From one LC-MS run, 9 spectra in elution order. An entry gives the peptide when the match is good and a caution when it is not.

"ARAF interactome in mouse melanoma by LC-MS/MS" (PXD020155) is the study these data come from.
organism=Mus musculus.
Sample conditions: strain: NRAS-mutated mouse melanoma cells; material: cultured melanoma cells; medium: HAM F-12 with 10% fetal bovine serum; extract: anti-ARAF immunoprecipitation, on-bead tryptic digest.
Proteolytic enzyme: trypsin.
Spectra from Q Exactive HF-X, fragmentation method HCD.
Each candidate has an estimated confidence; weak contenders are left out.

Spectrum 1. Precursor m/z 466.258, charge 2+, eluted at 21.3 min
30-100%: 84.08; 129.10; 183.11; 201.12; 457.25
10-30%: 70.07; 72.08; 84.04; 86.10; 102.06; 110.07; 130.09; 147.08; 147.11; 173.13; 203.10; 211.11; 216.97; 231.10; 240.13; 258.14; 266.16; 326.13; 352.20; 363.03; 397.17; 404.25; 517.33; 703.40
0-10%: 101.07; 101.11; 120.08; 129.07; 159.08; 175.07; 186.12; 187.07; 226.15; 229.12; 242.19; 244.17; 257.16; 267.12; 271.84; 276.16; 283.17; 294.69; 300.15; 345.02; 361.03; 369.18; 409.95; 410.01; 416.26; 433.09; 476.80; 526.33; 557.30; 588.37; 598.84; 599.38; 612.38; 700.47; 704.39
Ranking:
- EVDALKEK 99%
PTMs: none; Cleavages seen: 6 of 7; Order not shown by the fragments: E1-V2
Explained peaks: 147.11 y(1); 276.16 y(2); 404.25 y(3); 517.33 y(4); 588.37 y(5); 294.69 y(5)++; 703.40 y(6); 352.20 y(6)++; 229.12 b(2); 129.10 y(1)-H2O; 130.09 y(1)-NH3; 258.14 y(2)-H2O; 211.11 b(2)-H2O; 326.13 b(3)-H2O; 397.17 b(4)-H2O; 102.06 a(1); 201.12 a(2); 457.25 precursor-H2O++; 159.08 internal DA-CO; 187.07 internal DA; 242.19 internal LK; 300.15 internal DAL; 72.08 imm V; 84.04 imm E-H2O; 84.08 imm K-NH3; 86.10 imm L/I; 101.11 imm K

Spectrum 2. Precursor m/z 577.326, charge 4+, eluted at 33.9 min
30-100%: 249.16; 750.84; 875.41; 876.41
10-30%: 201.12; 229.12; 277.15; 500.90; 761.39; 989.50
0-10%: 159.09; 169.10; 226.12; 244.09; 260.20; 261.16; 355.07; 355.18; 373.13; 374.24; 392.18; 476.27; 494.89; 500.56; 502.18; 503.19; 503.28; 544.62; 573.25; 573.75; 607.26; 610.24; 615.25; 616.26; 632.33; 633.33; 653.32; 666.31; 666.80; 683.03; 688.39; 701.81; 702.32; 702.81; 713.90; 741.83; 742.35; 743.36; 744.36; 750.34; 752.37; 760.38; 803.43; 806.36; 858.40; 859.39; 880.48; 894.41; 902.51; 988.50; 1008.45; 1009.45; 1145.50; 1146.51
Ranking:
- IMHRDVKPSNILVNSRGEIK 90%
PTMs: none; Cleavages seen: 6 of 19; Order not shown by the fragments: I1-D5, P8-L12, N14-E18, I19-K20
Explained peaks: 260.20 y(2); 803.43 y(7); 902.51 y(8); 713.90 y(13)++; 476.27 y(13)+++; 653.32 b(5); 752.37 b(6); 880.48 b(7); 683.03 b(18)+++
Looks chimeric with: YIDQEELNK, 2+, precursor 576.28. Ions: 261.16 y(2); 277.15 b(2); 374.24 y(3); 392.18 b(3); 503.28 y(4); 760.38 y(6); 875.41 y(7); 988.50 y(8)

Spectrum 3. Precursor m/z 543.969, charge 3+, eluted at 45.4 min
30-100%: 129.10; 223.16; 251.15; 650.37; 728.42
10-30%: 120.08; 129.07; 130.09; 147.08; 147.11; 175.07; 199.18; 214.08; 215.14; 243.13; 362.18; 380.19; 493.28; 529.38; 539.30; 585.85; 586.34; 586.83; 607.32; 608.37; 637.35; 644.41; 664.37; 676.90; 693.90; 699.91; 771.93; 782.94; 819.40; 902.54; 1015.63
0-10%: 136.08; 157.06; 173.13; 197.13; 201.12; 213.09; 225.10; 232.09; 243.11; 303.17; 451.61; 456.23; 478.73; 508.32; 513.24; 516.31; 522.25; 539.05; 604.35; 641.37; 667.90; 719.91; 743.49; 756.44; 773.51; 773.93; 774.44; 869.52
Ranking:
- SSGVEGRDVVDLIRK 99%
PTMs: none; Cleavages seen: 8 of 14; Order not shown by the fragments: G6-V10, L12-R14
Explained peaks: 147.11 y(1); 529.38 y(4); 644.41 y(5); 585.85 y(10)++; 650.37 y(11)++; 699.91 y(12)++; 728.42 y(13)++; 771.93 y(14)++; 175.07 b(2); 232.09 b(3); 129.10 y(1)-H2O; 130.09 y(1)-NH3; 641.37 y(11)-H2O++; 719.91 y(13)-NH3++; 157.06 b(2)-H2O; 214.08 b(3)-H2O; 147.08 a(2)

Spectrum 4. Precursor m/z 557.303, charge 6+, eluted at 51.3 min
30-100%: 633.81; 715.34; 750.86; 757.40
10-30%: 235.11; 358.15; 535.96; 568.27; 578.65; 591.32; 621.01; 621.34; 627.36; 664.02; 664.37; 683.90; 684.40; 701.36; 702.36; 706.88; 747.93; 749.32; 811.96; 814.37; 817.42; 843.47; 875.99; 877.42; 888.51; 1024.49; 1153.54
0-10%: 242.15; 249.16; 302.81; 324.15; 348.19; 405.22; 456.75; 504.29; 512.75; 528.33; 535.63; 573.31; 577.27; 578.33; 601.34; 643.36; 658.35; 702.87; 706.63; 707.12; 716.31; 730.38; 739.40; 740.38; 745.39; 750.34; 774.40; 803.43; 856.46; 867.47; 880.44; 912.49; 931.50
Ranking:
- LIGTMPGIHVSPEQQQQQLHSLREQVRTK 60%
Explained peaks: 627.36 y(10)++; 683.90 y(11)++; 747.93 y(12)++; 811.96 y(13)++; 875.99 y(14)++; 867.47 y(14)-NH3++; 931.50 y(15)-NH3++; 684.40 y(11)++ M+1
Looks chimeric with: GIAYIEFKSEADAEK, 3+, precursor 557.61. Ions: 242.15 b(3); 877.42 y(8); 1024.49 y(9); 1153.54 y(10)

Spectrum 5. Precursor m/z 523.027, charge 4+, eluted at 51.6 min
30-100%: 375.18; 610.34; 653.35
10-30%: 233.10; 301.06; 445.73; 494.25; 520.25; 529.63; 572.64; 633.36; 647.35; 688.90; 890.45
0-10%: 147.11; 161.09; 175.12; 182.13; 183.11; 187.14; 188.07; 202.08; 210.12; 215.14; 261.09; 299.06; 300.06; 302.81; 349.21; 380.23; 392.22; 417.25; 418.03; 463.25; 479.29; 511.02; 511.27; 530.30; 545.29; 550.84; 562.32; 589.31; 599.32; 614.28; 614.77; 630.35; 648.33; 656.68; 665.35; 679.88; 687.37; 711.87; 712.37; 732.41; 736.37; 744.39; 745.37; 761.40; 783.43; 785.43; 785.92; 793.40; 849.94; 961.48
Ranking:
- MEIEGRTIRLELQGSNSR 99%
PTMs: none; Cleavages seen: 9 of 17; Order not shown by the fragments: G5-R6, T7-L10, L12-Q13, G14-S17
Explained peaks: 175.12 y(1); 520.25 y(5); 761.40 y(7); 445.73 y(8)++; 687.37 y(12)++; 529.63 y(14)+++; 572.64 y(15)+++; 610.34 y(16)+++; 653.35 y(17)+++; 261.09 b(2); 785.43 b(13)++; 849.94 y(15)-NH3++; 233.10 a(2); 187.14 internal TI-CO; 202.08 internal SN; 215.14 internal TI

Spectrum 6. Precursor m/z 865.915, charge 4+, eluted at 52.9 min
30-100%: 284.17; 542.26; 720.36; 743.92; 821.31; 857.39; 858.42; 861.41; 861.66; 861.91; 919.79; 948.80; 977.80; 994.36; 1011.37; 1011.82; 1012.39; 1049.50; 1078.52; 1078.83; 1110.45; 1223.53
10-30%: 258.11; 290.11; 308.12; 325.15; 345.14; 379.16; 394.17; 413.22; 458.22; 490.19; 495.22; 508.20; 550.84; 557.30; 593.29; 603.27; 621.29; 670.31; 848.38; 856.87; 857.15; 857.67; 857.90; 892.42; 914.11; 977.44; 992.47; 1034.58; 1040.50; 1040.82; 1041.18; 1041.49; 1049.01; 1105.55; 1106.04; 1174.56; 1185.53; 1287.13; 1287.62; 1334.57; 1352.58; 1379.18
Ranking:
- QVNSTSSPSPEHLLAEDRVLDHAEENNAAMAK 90%
PTMs: none; Cleavages seen: 13 of 31; Order not shown by the fragments: Q1-V2, S4-T5, P8-S9, P10-H12, A15-E16, D17-D21, H22-A23, E25-K32
Explained peaks: 848.38 y(8); 977.44 y(9); 1185.53 y(11); 892.42 y(16)++; 992.47 y(18)++; 1049.01 y(19)++; 1105.55 y(20)++; 1287.13 y(23)++; 858.42 y(23)+++; 1379.18 y(25)++; 919.79 y(25)+++; 948.80 y(26)+++; 977.80 y(27)+++; 1040.50 y(29)+++; 1078.52 y(30)+++; 325.15 b(3)-NH3; 861.41 precursor-H2O++++; 861.66 precursor-NH3++++; 861.91 precursor-NH3++++ M+1; 1287.62 y(23)++ M+1

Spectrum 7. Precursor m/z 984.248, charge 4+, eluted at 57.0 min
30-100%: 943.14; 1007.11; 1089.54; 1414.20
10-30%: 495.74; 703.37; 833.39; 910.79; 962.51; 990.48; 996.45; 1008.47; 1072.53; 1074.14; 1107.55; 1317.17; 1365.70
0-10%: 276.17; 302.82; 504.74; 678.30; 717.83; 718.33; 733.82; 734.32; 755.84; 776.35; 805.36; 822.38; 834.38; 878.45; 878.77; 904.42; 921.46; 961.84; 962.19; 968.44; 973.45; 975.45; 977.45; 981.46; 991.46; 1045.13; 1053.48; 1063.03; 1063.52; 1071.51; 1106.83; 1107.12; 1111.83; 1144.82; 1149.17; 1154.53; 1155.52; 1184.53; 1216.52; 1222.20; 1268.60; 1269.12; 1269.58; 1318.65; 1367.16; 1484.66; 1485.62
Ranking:
- QQHQTQAVSVPPPGLESFSSLAKPRESTAGDGPSTVSR 60%
Explained peaks: 703.37 y(7); 1317.17 y(26)++; 878.45 y(26)+++; 1365.70 y(27)++; 910.79 y(27)+++; 1414.20 y(28)++; 943.14 y(28)+++; 822.38 b(7); 921.46 b(8); 1008.47 b(9); 504.74 b(9)++; 1107.55 b(10); 734.32 b(6)-NH3; 805.36 b(7)-NH3; 904.42 b(8)-NH3; 990.48 b(9)-H2O; 991.46 b(9)-NH3; 495.74 b(9)-H2O++; 1089.54 b(10)-H2O

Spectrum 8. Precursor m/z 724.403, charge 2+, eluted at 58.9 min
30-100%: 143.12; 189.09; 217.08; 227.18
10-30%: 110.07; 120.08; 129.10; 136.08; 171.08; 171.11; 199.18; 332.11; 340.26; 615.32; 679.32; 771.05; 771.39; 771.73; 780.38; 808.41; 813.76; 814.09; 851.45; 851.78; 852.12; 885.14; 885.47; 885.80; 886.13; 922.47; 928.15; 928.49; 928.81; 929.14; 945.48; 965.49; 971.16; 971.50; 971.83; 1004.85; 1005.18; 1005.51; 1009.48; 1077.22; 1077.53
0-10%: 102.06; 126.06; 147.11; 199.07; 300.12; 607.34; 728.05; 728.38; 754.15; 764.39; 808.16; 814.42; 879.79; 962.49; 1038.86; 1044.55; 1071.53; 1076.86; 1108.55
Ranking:
- ILIVTQTPPYM(+15.99)R 90%
PTMs: oxidation on M11; Cleavages seen: 5 of 11; Order not shown by the fragments: T5-Q6, P8-R12
Explained peaks: 679.32 y(5); 780.38 y(6); 1009.48 y(8); 1108.55 y(9); 227.18 b(2); 340.26 b(3); 615.32 y(5)-CH4SO; 945.48 y(8)-CH4SO; 1044.55 y(9)-CH4SO; 199.18 a(2); 136.08 imm Y

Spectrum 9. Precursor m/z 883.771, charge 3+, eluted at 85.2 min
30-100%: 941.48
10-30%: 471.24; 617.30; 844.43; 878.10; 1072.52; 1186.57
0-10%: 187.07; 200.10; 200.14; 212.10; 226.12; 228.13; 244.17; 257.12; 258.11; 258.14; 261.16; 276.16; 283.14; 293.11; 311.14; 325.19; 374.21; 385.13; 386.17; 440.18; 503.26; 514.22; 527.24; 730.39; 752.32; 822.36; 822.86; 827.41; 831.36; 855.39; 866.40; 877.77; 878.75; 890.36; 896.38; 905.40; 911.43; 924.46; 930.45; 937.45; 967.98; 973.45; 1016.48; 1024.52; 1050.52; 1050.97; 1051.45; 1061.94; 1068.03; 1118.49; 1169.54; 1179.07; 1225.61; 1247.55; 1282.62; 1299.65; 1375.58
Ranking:
- QASDLSLIDKESDDVLERIMDEK 90%
PTMs: none; Cleavages seen: 6 of 22; Order not shown by the fragments: Q1-A2, S3-L5, D9-D21, E22-K23
Explained peaks: 276.16 y(2); 911.43 y(15)++; 967.98 y(16)++; 1024.52 y(17)++; 1068.03 y(18)++; 1225.61 y(21)++; 200.10 b(2); 258.14 y(2)-H2O; 617.30 y(5)-H2O; 1179.07 b(21)-NH3++; 877.77 precursor-H2O+++; 878.10 precursor-NH3+++